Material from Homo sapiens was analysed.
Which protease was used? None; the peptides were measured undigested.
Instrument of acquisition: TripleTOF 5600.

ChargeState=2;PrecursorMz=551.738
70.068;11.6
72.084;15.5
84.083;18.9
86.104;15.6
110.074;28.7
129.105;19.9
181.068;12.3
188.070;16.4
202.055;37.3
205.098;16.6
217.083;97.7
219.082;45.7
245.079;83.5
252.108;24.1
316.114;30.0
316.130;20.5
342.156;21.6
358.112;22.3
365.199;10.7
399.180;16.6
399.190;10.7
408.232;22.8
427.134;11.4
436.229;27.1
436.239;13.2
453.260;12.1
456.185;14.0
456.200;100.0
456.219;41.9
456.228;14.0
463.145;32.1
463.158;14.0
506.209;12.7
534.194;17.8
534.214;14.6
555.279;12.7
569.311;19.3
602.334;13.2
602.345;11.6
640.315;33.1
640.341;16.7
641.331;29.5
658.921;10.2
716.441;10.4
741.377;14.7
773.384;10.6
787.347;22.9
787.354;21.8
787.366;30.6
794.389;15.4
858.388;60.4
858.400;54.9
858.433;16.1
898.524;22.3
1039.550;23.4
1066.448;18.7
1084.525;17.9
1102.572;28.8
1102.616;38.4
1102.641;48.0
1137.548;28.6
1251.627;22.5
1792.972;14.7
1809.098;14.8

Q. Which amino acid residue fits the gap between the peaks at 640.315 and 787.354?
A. The gap comes to 147.039. The residue that fits is methionine (M) with oxidation, residue mass 147.035.

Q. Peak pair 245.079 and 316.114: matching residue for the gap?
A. The gap is 71.035, which matches alanine (A), residue mass 71.037.

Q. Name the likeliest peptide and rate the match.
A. DEAM(+15.99)AIGGHW
Match probability: 0.99
Could also be: none

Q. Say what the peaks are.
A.
imm. H 110.074
y1 205.098
a2 217.083
b2 245.079
internal GGH 252.108
b3 316.114
y2 342.156
y3 399.180
y4 456.200
b4 463.145
b5 534.194
y6 640.315
y7 787.354
y8-CH4SO 794.389
y8 858.388

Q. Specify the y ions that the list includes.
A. y1, y2, y3, y4, y6, y7 and y8.

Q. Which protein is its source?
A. Cell division cycle and apoptosis regulator protein 1 (CCAR1, Q8IX12), residues 495 to 504.